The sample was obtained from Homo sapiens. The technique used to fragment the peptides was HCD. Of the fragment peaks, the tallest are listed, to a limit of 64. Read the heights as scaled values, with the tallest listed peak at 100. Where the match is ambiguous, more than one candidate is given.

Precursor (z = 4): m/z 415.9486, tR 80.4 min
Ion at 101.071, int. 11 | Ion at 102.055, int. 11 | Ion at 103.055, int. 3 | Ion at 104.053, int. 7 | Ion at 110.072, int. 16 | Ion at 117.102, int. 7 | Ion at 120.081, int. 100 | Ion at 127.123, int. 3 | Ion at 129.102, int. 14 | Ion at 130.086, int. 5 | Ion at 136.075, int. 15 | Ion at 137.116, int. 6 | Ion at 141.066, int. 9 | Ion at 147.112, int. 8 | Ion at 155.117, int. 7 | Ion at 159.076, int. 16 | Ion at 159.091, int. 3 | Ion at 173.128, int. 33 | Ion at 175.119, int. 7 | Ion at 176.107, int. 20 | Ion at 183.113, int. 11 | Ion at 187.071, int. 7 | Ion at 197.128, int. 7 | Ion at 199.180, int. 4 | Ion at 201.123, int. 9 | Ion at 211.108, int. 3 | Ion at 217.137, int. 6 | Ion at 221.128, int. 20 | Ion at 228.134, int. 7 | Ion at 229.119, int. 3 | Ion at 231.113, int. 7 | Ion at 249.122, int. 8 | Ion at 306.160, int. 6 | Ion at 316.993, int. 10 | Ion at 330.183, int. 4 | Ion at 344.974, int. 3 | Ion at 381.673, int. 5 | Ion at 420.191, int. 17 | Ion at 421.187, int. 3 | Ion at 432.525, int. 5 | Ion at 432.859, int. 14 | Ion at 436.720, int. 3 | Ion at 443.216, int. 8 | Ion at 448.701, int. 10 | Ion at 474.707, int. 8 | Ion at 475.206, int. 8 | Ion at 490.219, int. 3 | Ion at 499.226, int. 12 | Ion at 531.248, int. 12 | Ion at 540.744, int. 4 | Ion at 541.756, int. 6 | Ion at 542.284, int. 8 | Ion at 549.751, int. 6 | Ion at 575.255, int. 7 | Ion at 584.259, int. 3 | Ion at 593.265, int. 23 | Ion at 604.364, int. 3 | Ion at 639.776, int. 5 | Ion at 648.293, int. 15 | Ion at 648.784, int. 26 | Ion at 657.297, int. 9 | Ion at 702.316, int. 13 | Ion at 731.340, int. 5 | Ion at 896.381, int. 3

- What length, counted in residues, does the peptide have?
  14 residues in total.

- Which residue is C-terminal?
  Arginine, symbol R.

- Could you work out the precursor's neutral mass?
  Subtract 1.00728 from the m/z and multiply the result by 4: 1659.765 Da.

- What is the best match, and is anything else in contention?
  1) FTVQSTTGHC[+57.0215]VHMR, near certain, 99%

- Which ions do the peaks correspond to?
  m/z 101.071: imm Q
m/z 104.053: imm M
m/z 110.072: imm H
m/z 120.081: imm F
m/z 141.066: internal TG-H2O
m/z 159.076: internal TG
m/z 173.128: internal TV-CO
m/z 175.119: y1
m/z 183.113: internal TV-H2O
m/z 201.123: internal TV
m/z 221.128: a2
m/z 228.134: internal VQ
m/z 231.113: b2-H2O
m/z 249.122: b2
m/z 306.160: y2
m/z 330.183: b3-H2O
m/z 420.191: y6^2+
m/z 443.216: y3
m/z 448.701: y7^2+
m/z 490.219: y8-H2O^2+
m/z 499.226: y8^2+
m/z 540.744: y9-H2O^2+
m/z 542.284: y4
m/z 549.751: y9^2+
m/z 584.259: y10-H2O^2+
m/z 593.265: y10^2+
m/z 648.293: y11-H2O^2+
m/z 648.784: y11-NH3^2+
m/z 657.297: y11^2+
m/z 702.316: y5
m/z 896.381: y7